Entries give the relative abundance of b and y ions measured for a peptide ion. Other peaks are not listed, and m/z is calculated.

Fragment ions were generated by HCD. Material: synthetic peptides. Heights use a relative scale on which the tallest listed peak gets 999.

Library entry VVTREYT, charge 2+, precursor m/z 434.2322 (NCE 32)
1) [120.066,110] "y_1"
2) [199.144,90] "b_2"
3) [283.129,20] "y_2"
4) [456.293,10] "b_4"
5) [568.273,90] "y_4"
6) [585.336,60] "b_5"
7) [669.320,999] "y_5"
8) [748.399,40] "b_6"
9) [768.389,440] "y_6"

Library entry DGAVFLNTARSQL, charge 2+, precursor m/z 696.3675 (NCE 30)
1) [173.056,230] "b_2"
2) [244.093,999] "b_3"
3) [343.161,300] "b_4"
4) [490.230,140] "b_5"
5) [503.294,40] "y_4"
6) [574.331,100] "y_5"
7) [603.314,40] "b_6"
8) [675.378,150] "y_6"
9) [789.421,559] "y_7"
10) [902.505,529] "y_8"
11) [1045.542,60] "b_10"
12) [1049.574,779] "y_9"
13) [1148.642,90] "y_10"

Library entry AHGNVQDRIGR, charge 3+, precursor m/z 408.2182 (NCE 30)
1) [175.119,50] "y_1"
2) [209.103,210] "b_2"
3) [232.140,20] "y_2"
4) [251.166,100] "y_4^2"
5) [266.125,10] "b_3"
6) [345.224,30] "y_3"
7) [422.243,30] "y_7^2"
8) [479.265,80] "y_8^2"
9) [501.326,10] "y_4"
10) [507.776,999] "y_9^2"
11) [576.305,60] "y_10^2"

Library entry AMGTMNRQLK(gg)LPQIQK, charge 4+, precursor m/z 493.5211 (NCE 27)
1) [147.113,210] "y_1"
2) [203.085,190] "b_2"
3) [275.171,80] "y_2"
4) [307.187,160] "y_5^2"
5) [363.729,20] "y_6^2"
6) [388.255,80] "y_3"
7) [516.314,40] "y_4"
8) [537.643,70] "y_12^3"
9) [571.326,110] "y_13^3"
10) [590.333,420] "y_14^3"
11) [613.367,999] "y_5"
12) [634.013,70] "y_15^3"
13) [683.420,120] "y_10^2"
14) [726.451,270] "y_6"
15) [740.441,220] "y_11^2"
16) [805.962,310] "y_12^2"
17) [884.996,80] "y_14^2"
18) [968.589,70] "y_7"

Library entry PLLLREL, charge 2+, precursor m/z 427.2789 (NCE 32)
1) [132.102,30] "y_1"
2) [211.144,180] "b_2"
3) [324.228,20] "b_3"
4) [417.246,70] "y_3"
5) [530.330,330] "y_4"
6) [643.414,999] "y_5"
7) [756.498,679] "y_6"

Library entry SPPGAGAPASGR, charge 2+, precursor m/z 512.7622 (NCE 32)
1) [185.092,240] "b_2"
2) [282.145,30] "b_3"
3) [339.166,20] "b_4"
4) [410.203,30] "b_5"
5) [420.720,220] "y_10^2"
6) [469.246,420] "y_11^2"
7) [487.262,150] "y_5"
8) [538.262,20] "b_7"
9) [558.299,30] "y_6"
10) [615.321,150] "y_7"
11) [686.358,60] "y_8"
12) [743.379,200] "y_9"
13) [840.432,999] "y_10"

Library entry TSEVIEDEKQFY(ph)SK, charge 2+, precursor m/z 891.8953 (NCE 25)
1) [147.113,110] "y_1"
2) [234.145,200] "y_2"
3) [318.130,539] "b_3"
4) [417.198,999] "b_4"
5) [477.174,290] "y_3"
6) [530.282,190] "b_5"
7) [624.243,270] "y_4"
8) [659.325,160] "b_6"
9) [683.800,260] "y_10^2"
10) [733.334,519] "y_11^2"
11) [774.352,200] "b_7"
12) [797.855,619] "y_12^2"
13) [841.371,240] "y_13^2"
14) [880.396,220] "y_6"
15) [903.394,170] "b_8"
16) [1009.439,260] "y_7"
17) [1124.466,749] "y_8"
18) [1159.548,220] "b_10"
19) [1253.509,909] "y_9"
20) [1306.616,529] "b_11"
21) [1366.593,839] "y_10"

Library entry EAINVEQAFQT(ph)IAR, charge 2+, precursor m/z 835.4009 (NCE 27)
1) [175.119,210] "y_1"
2) [201.087,370] "b_2"
3) [246.156,390] "y_2"
4) [314.171,250] "b_3"
5) [359.240,180] "y_3"
6) [428.214,310] "b_4"
7) [527.282,370] "b_5"
8) [540.254,150] "y_4"
9) [656.325,170] "b_6"
10) [668.313,230] "y_5"
11) [678.819,100] "y_11^2"
12) [735.361,180] "y_12^2"
13) [784.384,110] "b_7"
14) [815.381,609] "y_6"
15) [886.418,729] "y_7"
16) [1014.477,230] "y_8"
17) [1143.519,999] "y_9"
18) [1242.588,390] "y_10"
19) [1356.631,529] "y_11"
20) [1469.715,80] "y_12"

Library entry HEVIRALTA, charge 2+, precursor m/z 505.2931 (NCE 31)
1) [191.103,70] "y_2"
2) [267.109,440] "b_2"
3) [366.177,60] "b_3"
4) [410.245,110] "b_7^2"
5) [460.769,110] "b_8^2"
6) [644.409,220] "y_6"
7) [743.477,999] "y_7"
8) [819.484,70] "b_7"
9) [872.520,849] "y_8"

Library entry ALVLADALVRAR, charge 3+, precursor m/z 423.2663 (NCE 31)
1) [175.119,40] "y_1"
2) [185.128,300] "b_2"
3) [246.156,20] "y_2"
4) [284.197,60] "b_3"
5) [343.227,390] "y_6^2"
6) [400.741,80] "y_7^2"
7) [436.259,460] "y_8^2"
8) [492.801,949] "y_9^2"
9) [501.326,20] "y_4"
10) [542.335,999] "y_10^2"
11) [598.877,30] "y_11^2"
12) [685.447,10] "y_6"
13) [800.474,20] "y_7"
14) [871.511,30] "y_8"

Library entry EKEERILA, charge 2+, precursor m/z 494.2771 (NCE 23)
1) [203.139,184] "y_2"
2) [258.145,57] "b_2"
3) [316.223,11] "y_3"
4) [387.187,80] "b_3"
5) [393.211,34] "b_6^2"
6) [429.756,368] "y_7^2"
7) [449.753,586] "b_7^2"
8) [472.324,103] "y_4"
9) [516.230,11] "b_4"
10) [601.367,253] "y_5"
11) [672.331,23] "b_5"
12) [730.409,999] "y_6"
13) [785.415,115] "b_6"
14) [898.499,23] "b_7"